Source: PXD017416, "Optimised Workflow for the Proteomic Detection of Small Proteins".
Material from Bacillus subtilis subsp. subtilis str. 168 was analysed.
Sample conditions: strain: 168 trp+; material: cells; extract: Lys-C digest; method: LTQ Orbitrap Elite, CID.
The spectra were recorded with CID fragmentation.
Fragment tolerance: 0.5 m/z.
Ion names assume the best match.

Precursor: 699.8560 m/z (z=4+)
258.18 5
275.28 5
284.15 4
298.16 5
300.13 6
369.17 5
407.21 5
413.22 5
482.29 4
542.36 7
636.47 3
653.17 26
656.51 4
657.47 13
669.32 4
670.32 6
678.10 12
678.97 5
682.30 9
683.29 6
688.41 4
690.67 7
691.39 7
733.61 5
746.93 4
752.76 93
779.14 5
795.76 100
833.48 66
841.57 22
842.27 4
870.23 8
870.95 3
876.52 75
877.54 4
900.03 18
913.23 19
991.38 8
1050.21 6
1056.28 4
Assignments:
- y2, 275.28
- y6, 688.41
- y20++, 1050.21
- y22+++, 752.76
- y23+++, 795.76
- y24+++, 833.48
- y25+++, 876.52
- y26+++, 900.03
- b3, 300.13
- b5, 542.36
- b19++, 913.23
- y2-NH3, 258.18
Rank 1: VAELEGVPGASATRERGSGFHNIADQK (confident)
Monoisotopic mass: 2795.3951 Da
Matched intensity: 67%
Backbone bonds with an ion: 9 of 26
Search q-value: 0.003
Protein: Ribose import binding protein RbsB (rbsB, P36949)
Species: Bacillus subtilis
Observed mass: 2795.395 Da
Order taken from the database: G6-V7, P8-G19, F20-H21, N22-D25, Q26-K27